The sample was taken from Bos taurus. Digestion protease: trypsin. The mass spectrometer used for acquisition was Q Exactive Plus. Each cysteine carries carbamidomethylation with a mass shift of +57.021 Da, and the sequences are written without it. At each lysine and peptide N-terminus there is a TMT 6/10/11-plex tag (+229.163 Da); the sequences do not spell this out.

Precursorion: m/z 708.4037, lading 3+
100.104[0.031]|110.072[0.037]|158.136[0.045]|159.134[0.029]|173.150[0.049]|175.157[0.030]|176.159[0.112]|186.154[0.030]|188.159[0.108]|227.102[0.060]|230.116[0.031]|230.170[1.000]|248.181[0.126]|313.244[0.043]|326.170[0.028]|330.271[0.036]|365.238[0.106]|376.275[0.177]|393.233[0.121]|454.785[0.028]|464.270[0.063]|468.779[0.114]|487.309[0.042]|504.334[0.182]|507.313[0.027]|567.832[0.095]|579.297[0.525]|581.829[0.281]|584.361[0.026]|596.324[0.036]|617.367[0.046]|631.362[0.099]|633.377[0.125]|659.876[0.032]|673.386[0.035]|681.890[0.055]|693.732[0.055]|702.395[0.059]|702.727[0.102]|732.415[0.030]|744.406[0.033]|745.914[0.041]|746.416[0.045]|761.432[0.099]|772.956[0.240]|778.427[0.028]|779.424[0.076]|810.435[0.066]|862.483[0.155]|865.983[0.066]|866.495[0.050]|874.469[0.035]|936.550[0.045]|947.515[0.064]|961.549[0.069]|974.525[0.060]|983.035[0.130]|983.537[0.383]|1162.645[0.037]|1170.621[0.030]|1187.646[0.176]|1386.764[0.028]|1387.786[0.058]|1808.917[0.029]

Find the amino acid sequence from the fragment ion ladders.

Precursor neutral mass is 2122.189 Da (m/z 708.4037, charge state 3+).

y ladder from the C-terminus, baseline water + proton = 19.018:
y1 376.275: +357.257 = K(+229.16)
y2 504.334: +128.059 = Q
y3 633.377: +129.043 = E
y4 761.432: +128.055 = Q
y5 862.483: +101.051 = T
y6 961.549: +99.066 = V
y8 1187.646: +226.097 = a gap that could be E + P
Delta (MH+ - last y): 935.55 = a gap (residues unknown)

Series: b; read from: N-terminus; start: a proton (1.007):
b1 393.233: +392.226 = Y with the terminal +229.16
b2 464.270: +71.037 = A
b3 579.297: +115.027 = D
b4 936.550: +357.253 = K(+229.16)
b6 1162.645: +226.095 = a gap that could be E + P

These steps get as far as YADK<226.095>VTQEQK, leaving the gaps open.

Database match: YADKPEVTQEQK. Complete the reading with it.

The gap of 226.095 is PE, calculated 226.095.
The peptide's calculated mass is 2122.188 Da.

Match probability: 0.99
Matched peaks:
y1+	376.275
y2+	504.334
y3+	633.377
y4+	761.432
y5+	862.483
y6+	961.549
y8+	1187.646
y9++	772.956
y11++	865.983
b1+	393.233
b2+	464.270
b3+	579.297
b4+	936.550
b4++	468.779
b6+	1162.645
b6++	581.829
b7++	631.362
b8++	681.890
b9++	745.914
b10++	810.435
b11++	874.469
y2-NH3+	487.309
y4-NH3+	744.406
y8-NH3+	1170.621
a1+	365.238
prec-H2O+++	702.395
prec-NH3+++	702.727
internal PE	227.102
internal PEV	326.170
internal KPE	584.361
cleaved tag	230.170
b9++ isotope	746.416